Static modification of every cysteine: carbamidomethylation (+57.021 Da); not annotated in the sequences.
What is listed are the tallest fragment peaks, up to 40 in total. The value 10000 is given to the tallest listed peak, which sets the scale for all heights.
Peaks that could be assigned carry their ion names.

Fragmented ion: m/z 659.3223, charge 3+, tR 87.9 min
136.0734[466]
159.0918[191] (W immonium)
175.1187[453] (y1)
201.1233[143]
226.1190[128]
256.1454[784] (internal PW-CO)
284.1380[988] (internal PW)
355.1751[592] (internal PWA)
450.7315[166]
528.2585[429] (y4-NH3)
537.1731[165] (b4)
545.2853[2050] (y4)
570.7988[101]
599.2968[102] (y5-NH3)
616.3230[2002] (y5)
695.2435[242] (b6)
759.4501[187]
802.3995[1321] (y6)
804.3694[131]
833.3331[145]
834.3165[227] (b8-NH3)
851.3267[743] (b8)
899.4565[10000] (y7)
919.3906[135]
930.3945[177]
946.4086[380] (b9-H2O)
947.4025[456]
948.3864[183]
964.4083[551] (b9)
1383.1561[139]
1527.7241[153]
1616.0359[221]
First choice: FCNDTGVGLIPWAPLCR (very strong)
Elemental formula: C88H134N24O24S2
Precursor error: +0.3 ppm
Cleavages seen: 9 of 16
Organism: Sordaria macrospora

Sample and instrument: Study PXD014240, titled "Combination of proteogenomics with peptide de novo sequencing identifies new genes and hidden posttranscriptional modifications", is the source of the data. The sample originates from Sordaria macrospora. Conditions of this sample: strain: R19027 (wild type); genotype: wild type; genome: PRJNA391581; material: mycelium; time: 7 days; medium: BMM liquid medium; method: trypsin digestion, pH 8. Protease for the digest: trypsin.